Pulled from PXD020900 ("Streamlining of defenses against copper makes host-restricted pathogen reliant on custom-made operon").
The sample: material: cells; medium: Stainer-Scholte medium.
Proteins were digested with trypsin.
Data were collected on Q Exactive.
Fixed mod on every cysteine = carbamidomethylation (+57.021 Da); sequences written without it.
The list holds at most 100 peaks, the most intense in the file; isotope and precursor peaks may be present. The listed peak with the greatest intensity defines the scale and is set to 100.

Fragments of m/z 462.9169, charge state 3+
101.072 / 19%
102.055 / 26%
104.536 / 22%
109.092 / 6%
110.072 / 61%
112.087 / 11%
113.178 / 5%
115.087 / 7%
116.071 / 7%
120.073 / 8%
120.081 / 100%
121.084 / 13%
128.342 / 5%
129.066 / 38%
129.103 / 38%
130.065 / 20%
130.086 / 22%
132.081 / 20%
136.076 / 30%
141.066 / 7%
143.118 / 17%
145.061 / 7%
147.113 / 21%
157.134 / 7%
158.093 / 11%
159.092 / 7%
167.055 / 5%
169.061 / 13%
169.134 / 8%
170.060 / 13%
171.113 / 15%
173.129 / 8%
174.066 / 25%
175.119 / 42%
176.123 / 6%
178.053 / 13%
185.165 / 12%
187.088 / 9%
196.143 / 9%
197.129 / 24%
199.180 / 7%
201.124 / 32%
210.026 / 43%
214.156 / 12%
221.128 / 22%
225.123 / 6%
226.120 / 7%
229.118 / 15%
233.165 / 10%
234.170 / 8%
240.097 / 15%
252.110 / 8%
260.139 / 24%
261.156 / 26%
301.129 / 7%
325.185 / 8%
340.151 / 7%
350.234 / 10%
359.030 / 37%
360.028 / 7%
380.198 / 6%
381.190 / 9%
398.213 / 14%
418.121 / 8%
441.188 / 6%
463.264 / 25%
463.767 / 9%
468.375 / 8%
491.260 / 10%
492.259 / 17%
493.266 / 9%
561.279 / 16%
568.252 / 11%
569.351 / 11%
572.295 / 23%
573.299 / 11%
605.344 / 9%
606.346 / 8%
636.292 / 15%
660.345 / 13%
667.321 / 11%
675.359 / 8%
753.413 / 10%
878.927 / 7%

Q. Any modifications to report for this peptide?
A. Nope.

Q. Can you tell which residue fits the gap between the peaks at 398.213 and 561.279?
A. The residue mass of tyrosine (Y) is 163.063, which matches the gap of 163.066.

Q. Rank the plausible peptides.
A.
- VEQLGSIVYHNK	99%

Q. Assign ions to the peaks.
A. 147.113 -> y1, 261.156 -> y2, 398.213 -> y3, 561.279 -> y4, 660.345 -> y5, 229.118 -> b2, 129.103 -> y1-H2O, 130.086 -> y1-NH3, 381.190 -> y3-NH3, 340.151 -> b3-NH3, 201.124 -> a2, 101.072 -> imm(Q), 102.055 -> imm(E), 110.072 -> imm(H), 136.076 -> imm(Y)

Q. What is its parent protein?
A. Glycine--tRNA ligase beta subunit (glyS, A0ABR4RBW3), residues 361 to 372.

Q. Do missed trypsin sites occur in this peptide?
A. No, none.